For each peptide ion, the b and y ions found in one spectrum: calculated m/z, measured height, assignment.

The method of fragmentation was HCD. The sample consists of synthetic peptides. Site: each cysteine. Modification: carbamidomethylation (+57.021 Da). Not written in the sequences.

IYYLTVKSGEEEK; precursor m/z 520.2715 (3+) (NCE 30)
147.113 [17] <y1>
276.155 [14] <y2>
277.155 [34] <b2>
403.698 [7] <y7++>
405.198 [2] <y3>
440.218 [7] <b3>
453.232 [7] <y8++>
503.756 [29] <y9++>
560.298 [35] <y10++>
591.262 [6] <y5>
641.830 [100] <y11++>
642.330 [76] <b11++>
678.294 [29] <y6>
723.362 [74] <y12++>
806.389 [32] <y7>
905.457 [14] <y8>
1006.505 [35] <y9>
1119.589 [12] <y10>

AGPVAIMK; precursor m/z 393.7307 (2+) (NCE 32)
129.066 [21] <b2>
147.113 [30] <y1>
226.119 [5] <b3>
278.153 [51] <y2>
325.187 [9] <b4>
329.701 [100] <y6++>
358.212 [7] <y7++>
391.237 [16] <y3>
396.224 [2] <b5>
462.274 [67] <y4>
561.343 [42] <y5>
658.396 [14] <y6>
715.417 [9] <y7>

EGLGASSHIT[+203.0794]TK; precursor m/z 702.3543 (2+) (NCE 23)
147.113 [33] <y1>
248.160 [33] <y2>
357.177 [24] <b4>
428.214 [52] <b5>
515.246 [15] <b6>
552.288 [47] <y3>
552.780 [65] <y9++>
609.322 [15] <y10++>
637.833 [30] <y11++>
665.372 [14] <y4>
739.337 [39] <b8>
802.430 [8] <y5>
852.421 [100] <b9>
889.463 [14] <y6>
976.495 [85] <y7>
1047.532 [25] <y8>
1104.553 [57] <y9>